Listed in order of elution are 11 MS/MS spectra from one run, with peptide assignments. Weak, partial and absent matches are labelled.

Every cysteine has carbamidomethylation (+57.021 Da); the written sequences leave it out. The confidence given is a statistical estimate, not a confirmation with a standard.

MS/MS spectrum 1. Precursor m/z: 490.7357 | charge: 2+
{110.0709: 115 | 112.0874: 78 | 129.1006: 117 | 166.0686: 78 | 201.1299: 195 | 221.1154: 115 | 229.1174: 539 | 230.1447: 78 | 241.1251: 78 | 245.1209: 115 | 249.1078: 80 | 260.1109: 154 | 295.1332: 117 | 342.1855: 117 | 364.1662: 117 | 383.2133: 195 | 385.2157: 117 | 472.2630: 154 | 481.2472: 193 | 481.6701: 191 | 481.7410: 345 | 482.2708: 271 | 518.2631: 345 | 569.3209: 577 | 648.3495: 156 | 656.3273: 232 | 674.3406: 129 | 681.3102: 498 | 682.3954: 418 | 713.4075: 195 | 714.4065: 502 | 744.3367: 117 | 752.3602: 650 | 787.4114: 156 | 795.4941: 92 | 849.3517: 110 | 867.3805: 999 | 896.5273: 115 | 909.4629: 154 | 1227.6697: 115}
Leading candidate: LDAYNQEK (fairly confident)
PTMs: none | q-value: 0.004 | Measured neutral mass: 979.457 Da | Residues the ladder does not order: N5-K8
Assigned peaks: 129.1006 (y1-H2O); 201.1299 (a2); 229.1174 (b2); 481.7410 (precursor-H2O^2); 518.2631 (y4); 681.3102 (y5); 752.3602 (y6); 849.3517 (y7-H2O); 867.3805 (y7)
Probably mixed in: IQHGHTIISVAHR/3 at m/z 490.27, with 383.2133 (y3); 569.3209 (y5); 674.3406 (b6); 682.3954 (y6); 787.4114 (b7); 896.5273 (y8); 1227.6697 (y11)

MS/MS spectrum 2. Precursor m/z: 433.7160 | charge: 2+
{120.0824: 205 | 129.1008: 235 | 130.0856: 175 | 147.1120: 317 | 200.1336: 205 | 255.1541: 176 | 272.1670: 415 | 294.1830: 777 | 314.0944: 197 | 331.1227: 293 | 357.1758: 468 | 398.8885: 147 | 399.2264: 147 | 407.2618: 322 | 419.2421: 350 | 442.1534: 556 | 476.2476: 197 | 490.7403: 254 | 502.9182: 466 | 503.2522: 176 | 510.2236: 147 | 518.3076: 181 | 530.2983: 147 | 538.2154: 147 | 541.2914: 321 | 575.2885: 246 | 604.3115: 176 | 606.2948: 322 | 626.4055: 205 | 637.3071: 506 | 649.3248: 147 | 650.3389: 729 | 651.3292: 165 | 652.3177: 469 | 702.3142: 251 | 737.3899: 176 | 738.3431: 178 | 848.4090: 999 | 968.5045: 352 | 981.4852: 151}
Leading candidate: unassigned
Measured neutral mass: 865.417 Da

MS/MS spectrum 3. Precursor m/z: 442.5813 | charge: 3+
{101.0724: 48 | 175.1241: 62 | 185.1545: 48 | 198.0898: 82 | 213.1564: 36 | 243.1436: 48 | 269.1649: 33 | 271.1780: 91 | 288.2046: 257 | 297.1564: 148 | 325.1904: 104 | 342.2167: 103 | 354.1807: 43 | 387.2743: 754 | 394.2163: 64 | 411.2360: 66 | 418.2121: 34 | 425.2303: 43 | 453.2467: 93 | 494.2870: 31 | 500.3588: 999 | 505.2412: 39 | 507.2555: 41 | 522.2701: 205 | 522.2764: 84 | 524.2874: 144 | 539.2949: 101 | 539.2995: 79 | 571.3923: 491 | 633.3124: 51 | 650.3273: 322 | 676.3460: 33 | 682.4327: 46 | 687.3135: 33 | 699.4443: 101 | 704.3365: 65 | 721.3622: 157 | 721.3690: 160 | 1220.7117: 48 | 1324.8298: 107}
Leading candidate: unidentified
Measured neutral mass: 1324.722 Da

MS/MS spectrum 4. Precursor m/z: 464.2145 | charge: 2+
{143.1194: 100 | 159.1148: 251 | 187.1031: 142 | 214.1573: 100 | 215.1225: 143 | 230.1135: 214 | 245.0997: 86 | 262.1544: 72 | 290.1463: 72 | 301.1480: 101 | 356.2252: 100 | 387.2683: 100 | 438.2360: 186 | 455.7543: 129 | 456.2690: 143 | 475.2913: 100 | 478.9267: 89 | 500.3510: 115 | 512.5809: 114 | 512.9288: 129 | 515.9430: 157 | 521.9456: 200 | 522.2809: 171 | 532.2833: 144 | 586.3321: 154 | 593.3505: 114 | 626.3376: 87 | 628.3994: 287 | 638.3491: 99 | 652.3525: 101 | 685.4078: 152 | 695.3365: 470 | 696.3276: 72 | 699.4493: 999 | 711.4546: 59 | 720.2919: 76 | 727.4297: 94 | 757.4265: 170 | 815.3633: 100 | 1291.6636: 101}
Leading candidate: TMYLEDR (fairly confident)
PTMs: none | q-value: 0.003 | Measured neutral mass: 926.414 Da | Residues the ladder does not order: T1-M2, L4-E5, D6-R7
Assigned peaks: 290.1463 (y2); 532.2833 (y4); 695.3365 (y5)

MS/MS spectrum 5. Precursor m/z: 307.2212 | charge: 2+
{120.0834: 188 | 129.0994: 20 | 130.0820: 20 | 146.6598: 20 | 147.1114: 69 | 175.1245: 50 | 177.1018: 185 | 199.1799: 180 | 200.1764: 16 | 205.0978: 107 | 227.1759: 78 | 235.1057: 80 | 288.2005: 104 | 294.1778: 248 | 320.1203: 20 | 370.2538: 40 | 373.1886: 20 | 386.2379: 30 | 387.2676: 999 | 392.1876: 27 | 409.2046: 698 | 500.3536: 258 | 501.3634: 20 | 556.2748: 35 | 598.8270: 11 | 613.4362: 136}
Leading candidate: no confident match
Measured neutral mass: 612.428 Da

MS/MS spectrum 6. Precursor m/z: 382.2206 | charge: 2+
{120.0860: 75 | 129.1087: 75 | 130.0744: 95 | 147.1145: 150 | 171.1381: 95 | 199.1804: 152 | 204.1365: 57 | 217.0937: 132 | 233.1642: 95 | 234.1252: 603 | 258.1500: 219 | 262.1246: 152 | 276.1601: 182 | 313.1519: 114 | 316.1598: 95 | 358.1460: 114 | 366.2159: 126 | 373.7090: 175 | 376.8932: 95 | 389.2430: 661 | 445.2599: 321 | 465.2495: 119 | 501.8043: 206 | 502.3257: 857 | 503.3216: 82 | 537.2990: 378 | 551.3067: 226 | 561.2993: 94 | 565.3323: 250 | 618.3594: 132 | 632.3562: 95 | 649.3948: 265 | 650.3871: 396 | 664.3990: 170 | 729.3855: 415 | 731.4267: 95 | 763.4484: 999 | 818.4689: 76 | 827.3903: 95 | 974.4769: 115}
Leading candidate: unknown
Measured neutral mass: 762.427 Da

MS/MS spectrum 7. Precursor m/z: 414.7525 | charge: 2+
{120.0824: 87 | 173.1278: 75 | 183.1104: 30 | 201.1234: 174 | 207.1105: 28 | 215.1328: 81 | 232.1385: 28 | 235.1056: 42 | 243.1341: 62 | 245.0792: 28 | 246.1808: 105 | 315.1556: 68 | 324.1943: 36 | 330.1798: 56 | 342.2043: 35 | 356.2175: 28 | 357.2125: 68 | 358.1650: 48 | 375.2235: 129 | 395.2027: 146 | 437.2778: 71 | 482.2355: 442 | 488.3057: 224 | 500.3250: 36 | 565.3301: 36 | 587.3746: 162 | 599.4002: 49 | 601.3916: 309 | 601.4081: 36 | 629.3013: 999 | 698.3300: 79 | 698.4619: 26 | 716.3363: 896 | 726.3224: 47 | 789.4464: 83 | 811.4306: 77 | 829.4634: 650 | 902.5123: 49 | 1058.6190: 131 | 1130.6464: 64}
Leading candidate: unassigned
Measured neutral mass: 827.490 Da

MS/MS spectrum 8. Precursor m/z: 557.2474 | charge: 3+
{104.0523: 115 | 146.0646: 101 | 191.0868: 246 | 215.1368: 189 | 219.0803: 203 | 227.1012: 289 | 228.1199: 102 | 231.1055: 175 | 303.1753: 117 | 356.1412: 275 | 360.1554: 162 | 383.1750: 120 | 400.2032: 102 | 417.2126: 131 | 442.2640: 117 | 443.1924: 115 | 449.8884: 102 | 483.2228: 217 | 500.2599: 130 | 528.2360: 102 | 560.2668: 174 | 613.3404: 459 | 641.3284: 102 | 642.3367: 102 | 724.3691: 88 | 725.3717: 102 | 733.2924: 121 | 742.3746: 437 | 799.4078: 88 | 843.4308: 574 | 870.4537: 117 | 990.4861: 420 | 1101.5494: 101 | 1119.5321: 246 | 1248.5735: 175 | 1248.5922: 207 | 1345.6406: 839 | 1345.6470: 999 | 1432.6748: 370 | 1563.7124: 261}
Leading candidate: none found
Measured neutral mass: 1668.720 Da

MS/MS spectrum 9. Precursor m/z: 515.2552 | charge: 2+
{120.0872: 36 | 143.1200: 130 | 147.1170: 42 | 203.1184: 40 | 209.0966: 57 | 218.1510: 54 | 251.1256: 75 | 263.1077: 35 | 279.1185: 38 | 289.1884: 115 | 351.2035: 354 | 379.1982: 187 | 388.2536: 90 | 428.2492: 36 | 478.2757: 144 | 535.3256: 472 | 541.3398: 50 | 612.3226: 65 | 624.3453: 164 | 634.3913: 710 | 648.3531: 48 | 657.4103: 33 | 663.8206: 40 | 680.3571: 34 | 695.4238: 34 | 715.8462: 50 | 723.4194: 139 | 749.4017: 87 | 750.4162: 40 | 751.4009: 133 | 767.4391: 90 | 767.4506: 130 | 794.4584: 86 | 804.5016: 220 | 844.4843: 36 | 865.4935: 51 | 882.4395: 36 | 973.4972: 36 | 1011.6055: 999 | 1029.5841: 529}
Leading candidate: FMAYEQIK (fairly confident)
PTMs: none | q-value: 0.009 | Measured neutral mass: 1028.496 Da | Residues the ladder does not order: Y4-E5, Q6-I7
Assigned peaks: 147.1170 (y1); 251.1256 (a2); 279.1185 (b2); 388.2536 (y3); 680.3571 (y5); 751.4009 (y6); 882.4395 (y7)

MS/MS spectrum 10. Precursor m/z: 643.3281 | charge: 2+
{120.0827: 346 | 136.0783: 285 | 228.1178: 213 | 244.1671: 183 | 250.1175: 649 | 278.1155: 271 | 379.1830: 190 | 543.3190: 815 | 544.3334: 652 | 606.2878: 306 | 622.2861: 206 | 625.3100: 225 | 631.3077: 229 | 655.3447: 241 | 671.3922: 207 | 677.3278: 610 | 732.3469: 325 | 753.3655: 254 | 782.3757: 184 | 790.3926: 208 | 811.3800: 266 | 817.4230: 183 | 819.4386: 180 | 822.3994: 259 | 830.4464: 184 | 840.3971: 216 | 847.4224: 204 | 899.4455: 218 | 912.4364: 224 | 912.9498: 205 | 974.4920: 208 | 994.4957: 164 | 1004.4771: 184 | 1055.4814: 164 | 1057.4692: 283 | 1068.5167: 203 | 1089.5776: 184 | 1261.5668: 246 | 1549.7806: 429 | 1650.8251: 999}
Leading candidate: unassigned
Measured neutral mass: 1284.642 Da

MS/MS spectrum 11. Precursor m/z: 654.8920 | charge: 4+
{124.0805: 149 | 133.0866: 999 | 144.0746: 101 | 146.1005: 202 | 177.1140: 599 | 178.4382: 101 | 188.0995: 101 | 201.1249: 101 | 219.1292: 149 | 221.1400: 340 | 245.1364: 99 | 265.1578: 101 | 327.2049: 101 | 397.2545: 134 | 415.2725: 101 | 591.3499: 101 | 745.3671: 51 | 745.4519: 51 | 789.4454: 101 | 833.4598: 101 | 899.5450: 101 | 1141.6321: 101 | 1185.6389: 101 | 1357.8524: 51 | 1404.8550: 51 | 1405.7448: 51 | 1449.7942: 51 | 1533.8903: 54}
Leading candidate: no reliable match
Measured neutral mass: 2615.539 Da

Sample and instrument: The digesting enzyme was trypsin.